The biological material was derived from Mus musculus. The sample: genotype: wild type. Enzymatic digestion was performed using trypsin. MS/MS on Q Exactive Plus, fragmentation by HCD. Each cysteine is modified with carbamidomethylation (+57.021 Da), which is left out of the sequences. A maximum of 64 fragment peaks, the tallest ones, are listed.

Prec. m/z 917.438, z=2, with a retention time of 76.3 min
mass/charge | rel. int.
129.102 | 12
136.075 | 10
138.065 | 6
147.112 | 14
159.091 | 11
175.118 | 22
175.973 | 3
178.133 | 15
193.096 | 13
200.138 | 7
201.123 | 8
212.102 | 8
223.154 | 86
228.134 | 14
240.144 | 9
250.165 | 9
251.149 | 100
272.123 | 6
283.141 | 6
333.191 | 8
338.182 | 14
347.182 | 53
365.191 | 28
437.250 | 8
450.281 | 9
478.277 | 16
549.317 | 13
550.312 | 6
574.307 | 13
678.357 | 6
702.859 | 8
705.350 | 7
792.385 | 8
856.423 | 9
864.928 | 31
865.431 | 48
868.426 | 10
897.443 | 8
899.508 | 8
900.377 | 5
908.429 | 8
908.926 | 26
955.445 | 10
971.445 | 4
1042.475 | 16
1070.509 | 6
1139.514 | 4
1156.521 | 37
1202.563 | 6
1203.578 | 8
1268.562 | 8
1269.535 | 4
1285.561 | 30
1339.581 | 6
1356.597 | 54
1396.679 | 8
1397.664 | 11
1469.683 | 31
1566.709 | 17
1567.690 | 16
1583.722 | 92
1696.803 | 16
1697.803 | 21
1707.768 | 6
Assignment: HLNLAENSSYMHVYR
ID confidence: 99%
Modifications: none
Molecular formula: C80H120N24O24S
Calculated mass: 1832.8628 Da
Cleavages seen: 13 of 14
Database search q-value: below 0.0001
Source protein: Protein kinase C and casein kinase substrate in neurons protein 1 (Pacsin1, Q61644)
Protein positions: 252-266
Order taken from the database: S9-Y10
Identified fragments: 136.075 -> Imm-Y; 175.118 -> y1; 200.138 -> int(LN-CO); 223.154 -> a2; 228.134 -> int(LN); 251.149 -> b2; 338.182 -> y2; 347.182 -> b3-H2O; 365.191 -> b3; 437.250 -> y3; 450.281 -> a4; 478.277 -> b4; 549.317 -> b5; 574.307 -> y4; 678.357 -> b6; 705.350 -> y5; 908.429 -> prec-H2O^2+; 908.926 -> prec-NH3^2+; 955.445 -> y7; 1042.475 -> y8; 1156.521 -> y9; 1285.561 -> y10; 1339.581 -> y11-NH3; 1356.597 -> y11; 1469.683 -> y12; 1566.709 -> y13-NH3; 1583.722 -> y13; 1696.803 -> y14; 1697.803 -> y14 isotope